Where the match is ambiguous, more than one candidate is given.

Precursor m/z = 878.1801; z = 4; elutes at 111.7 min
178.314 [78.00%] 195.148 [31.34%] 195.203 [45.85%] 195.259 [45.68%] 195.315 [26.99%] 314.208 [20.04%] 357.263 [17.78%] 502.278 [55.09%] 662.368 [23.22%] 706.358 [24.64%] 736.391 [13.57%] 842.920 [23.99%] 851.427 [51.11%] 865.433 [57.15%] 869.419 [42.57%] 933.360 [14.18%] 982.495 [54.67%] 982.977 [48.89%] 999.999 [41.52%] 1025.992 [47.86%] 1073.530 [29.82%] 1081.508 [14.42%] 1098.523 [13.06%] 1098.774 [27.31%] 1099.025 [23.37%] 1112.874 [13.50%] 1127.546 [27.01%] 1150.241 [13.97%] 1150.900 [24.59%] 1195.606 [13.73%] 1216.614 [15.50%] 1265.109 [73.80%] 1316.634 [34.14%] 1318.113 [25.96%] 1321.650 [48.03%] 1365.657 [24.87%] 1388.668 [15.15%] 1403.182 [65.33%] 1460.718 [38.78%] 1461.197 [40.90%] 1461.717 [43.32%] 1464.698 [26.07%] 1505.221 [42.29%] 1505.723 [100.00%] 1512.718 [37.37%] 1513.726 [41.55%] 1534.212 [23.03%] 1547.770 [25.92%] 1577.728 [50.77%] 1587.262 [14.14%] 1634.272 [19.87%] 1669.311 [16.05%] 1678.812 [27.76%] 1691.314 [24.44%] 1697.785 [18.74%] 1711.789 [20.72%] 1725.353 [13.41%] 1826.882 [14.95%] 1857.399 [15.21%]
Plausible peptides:
1. HSLFHPEDTGQVFQVSHSFPHPLYDM(+15.99)SLLK [0.99]
Mods: oxidation on M26
Elemental formula: C161H233N41O46S
Calculated monoisotopic mass: 3508.6874 Da
Precursor error: +1.1 ppm
Explained intensity: 53%
Organism: Homo sapiens
Measured neutral mass: 3508.691 Da
Assigned peaks: int. SLL at 314.208, z3 at 357.263, c4 at 502.278, z6 at 706.358, c6 at 736.391, z14^2 at 842.920, c7 at 865.433, z7 at 869.419, z17^2 at 999.999, c18^2 at 1025.992, z18^2 at 1073.530, c9 at 1081.508, c29^3 at 1127.546, z10 at 1216.614, c22^2 at 1265.109, c23^2 at 1321.650, c12 at 1365.657, c24^2 at 1403.182, z26^2 at 1505.221, z26^2 iso1 at 1505.723, c13 at 1512.718, c13 iso1 at 1513.726, c26^2 at 1534.212, z13 at 1547.770, c27^2 at 1577.728, c28^2 at 1634.272, z29^2 at 1678.812, c16 at 1826.882

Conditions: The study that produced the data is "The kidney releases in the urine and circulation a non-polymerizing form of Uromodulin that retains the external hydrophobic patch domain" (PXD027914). Source organism: Homo sapiens. The sample: method: Orbitrap Fusion Lumos, trypsin digest, EThcD. For digestion, trypsin was used. The spectra were recorded with EThcD fragmentation.